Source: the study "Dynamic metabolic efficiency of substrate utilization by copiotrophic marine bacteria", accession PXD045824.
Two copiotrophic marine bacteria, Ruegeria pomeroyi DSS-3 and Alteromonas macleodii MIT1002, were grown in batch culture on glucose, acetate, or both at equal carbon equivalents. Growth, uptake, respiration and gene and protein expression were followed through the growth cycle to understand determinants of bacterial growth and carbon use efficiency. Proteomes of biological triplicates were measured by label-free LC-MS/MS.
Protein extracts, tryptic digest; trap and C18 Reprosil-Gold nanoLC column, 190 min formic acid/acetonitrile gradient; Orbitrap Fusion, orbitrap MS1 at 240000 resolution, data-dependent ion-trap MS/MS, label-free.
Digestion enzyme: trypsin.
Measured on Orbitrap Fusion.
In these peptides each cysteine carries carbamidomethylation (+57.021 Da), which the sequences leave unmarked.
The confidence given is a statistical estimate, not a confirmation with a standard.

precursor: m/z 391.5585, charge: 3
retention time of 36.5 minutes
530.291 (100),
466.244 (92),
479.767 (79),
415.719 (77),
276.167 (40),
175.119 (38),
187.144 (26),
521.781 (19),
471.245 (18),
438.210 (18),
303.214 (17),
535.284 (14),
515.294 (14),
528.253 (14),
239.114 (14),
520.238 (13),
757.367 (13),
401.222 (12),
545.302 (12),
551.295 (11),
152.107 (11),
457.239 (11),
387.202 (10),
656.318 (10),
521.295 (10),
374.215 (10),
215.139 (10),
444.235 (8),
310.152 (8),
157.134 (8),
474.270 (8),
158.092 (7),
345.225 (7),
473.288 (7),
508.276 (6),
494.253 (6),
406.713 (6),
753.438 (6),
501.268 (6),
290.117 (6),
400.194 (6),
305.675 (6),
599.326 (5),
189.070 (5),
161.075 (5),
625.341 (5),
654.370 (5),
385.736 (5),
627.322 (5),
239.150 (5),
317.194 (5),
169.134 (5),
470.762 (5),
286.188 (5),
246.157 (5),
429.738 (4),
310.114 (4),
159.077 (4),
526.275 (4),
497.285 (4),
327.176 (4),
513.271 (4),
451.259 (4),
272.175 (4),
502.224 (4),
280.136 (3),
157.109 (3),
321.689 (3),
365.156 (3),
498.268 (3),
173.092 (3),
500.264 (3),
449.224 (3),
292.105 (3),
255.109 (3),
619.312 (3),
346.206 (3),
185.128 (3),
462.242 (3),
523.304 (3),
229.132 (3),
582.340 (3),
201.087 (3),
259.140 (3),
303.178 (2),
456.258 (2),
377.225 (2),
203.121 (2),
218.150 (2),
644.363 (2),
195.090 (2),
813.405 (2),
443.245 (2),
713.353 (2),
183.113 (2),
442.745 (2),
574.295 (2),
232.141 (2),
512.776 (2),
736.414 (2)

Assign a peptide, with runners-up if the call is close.
LTGMVRPDRK - very strong, 99%

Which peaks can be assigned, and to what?
530.291: y9^2+
479.767: y8^2+
187.144: a2
521.781: y9-NH3^2+
303.214: y2
515.294: y4
215.139: b2
753.438: y6-NH3
290.117: internal-TGM
654.370: y5-NH3
385.736: y6^2+
470.762: y8-H2O^2+
286.188: y2-NH3
497.285: y4-H2O
451.259: y7^2+
498.268: y4-NH3
377.225: y6-NH3^2+
443.245: y7-NH3^2+ 13C
442.745: y7-NH3^2+
Probable second peptide in the scan: RQDAGVAEVAR (3+), giving y1 175.119, y2 246.157, y3 345.225, b3 400.194, y4 474.270, b5 528.253, y5 545.302, b6 627.322